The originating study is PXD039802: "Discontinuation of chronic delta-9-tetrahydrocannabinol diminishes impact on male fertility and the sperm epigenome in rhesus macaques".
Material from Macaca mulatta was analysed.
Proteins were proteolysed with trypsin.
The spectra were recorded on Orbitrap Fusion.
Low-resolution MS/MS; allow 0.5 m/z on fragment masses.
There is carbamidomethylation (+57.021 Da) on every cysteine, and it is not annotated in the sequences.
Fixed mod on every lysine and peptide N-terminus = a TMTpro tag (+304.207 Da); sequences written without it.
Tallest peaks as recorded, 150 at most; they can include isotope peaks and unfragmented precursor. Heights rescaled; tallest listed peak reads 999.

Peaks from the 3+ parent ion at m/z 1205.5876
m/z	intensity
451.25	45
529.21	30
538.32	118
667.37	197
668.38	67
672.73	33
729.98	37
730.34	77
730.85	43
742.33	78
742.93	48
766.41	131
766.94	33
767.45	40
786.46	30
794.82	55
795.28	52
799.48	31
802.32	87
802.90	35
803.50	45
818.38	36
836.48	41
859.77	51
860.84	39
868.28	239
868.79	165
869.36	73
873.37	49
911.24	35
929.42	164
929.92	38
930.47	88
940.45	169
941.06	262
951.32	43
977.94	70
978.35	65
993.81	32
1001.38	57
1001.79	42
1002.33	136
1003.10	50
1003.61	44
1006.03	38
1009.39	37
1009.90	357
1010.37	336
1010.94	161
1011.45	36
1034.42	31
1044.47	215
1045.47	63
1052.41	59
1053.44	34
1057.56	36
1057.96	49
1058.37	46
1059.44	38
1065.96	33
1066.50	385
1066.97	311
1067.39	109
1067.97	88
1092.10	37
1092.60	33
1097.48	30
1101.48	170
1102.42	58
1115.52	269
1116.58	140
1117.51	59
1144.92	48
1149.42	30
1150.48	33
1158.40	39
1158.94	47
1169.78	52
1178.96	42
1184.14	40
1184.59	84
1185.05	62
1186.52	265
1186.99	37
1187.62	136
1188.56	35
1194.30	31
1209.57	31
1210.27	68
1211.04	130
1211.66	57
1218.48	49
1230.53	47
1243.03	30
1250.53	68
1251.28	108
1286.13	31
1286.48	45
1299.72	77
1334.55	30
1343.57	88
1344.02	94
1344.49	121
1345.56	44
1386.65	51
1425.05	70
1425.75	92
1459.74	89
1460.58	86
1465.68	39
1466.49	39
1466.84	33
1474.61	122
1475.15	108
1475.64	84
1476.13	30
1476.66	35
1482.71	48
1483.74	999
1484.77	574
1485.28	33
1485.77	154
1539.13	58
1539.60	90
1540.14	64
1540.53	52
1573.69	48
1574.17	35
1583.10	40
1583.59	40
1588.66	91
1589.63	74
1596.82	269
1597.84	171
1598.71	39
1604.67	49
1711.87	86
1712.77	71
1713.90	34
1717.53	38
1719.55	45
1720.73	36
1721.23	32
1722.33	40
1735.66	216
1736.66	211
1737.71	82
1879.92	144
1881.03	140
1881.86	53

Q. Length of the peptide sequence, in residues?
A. A total of 27 residues.

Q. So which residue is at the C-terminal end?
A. K = lysine.

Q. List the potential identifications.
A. SHCLAEVENDEM[Oxidation]PADLPSLAADYVESK
Confidence: firm, 99%

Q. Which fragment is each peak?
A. 451.25 is y1, 529.21 is b2, 538.32 is y2, 667.37 is y3, 668.38 is y3 M+1, 766.41 is y4, 802.32 is b4, 868.28 is b12++, 873.37 is b5, 929.42 is y5, 940.45 is y15++, 1002.33 is b6, 1009.90 is b15++, 1044.47 is y6, 1045.47 is y6 M+1, 1066.50 is b16++, 1097.48 is y7-H2O, 1101.48 is b7, 1102.42 is b7 M+1, 1115.52 is y7, 1116.58 is y7 M+1, 1186.52 is y8, 1230.53 is b8, 1250.53 is b20++, 1286.13 is b21++, 1299.72 is y9, 1344.02 is b22++, 1344.49 is b9, 1345.56 is b9 M+1, 1386.65 is y10, 1425.05 is b23++, 1459.74 is b10, 1460.58 is b10 M+1, 1474.61 is b24++, 1483.74 is y11, 1484.77 is y11 M+1, 1539.60 is b25++, 1588.66 is b11, 1589.63 is b11 M+1, 1596.82 is y12, 1597.84 is y12 M+1, 1711.87 is y13, 1712.77 is y13 M+1, 1735.66 is b12, 1736.66 is b12 M+1, 1879.92 is y15, 1881.03 is y15 M+1

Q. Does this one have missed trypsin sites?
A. It has none.

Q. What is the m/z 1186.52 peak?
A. m/z 1186.52 is labelled y8, which refers to the last 8 residues (AADYVESK), charge 1+.